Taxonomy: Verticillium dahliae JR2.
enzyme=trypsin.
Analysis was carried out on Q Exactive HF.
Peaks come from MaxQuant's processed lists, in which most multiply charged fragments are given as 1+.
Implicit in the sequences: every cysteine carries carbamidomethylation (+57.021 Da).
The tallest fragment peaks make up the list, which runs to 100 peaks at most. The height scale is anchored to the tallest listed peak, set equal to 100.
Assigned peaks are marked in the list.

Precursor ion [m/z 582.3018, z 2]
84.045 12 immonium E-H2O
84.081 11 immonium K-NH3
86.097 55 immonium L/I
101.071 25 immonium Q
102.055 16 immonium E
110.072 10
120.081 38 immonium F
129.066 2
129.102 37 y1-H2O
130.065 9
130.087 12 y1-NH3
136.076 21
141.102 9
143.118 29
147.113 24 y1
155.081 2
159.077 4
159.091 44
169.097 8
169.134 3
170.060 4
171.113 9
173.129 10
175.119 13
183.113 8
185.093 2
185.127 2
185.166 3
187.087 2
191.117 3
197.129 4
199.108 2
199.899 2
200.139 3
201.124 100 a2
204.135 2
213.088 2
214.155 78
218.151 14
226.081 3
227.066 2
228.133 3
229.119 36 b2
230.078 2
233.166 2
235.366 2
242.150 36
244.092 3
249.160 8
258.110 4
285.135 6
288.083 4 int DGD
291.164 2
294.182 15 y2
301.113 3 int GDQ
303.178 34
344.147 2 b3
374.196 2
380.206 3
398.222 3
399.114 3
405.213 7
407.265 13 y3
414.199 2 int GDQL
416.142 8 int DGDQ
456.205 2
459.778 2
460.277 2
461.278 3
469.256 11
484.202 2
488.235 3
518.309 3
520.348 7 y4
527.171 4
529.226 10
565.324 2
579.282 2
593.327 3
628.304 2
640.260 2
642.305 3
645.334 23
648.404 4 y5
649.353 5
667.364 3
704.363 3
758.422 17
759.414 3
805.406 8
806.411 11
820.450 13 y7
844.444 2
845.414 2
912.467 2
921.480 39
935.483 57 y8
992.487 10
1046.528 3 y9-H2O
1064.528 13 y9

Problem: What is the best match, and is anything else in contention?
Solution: VEDGDQLLFK
Estimated probability: 0.99

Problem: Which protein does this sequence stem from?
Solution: Chromo domain-containing protein (BJF96_g2831, A0A2J8CAG3), residues 83 to 92.

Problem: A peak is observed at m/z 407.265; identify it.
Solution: Peak m/z 407.265 -> y3: the last 3 residues (LFK), charge 1+.

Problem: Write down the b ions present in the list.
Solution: b2 and b3.

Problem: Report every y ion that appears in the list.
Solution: y1, y2, y3, y4, y5, y7, y8 and y9.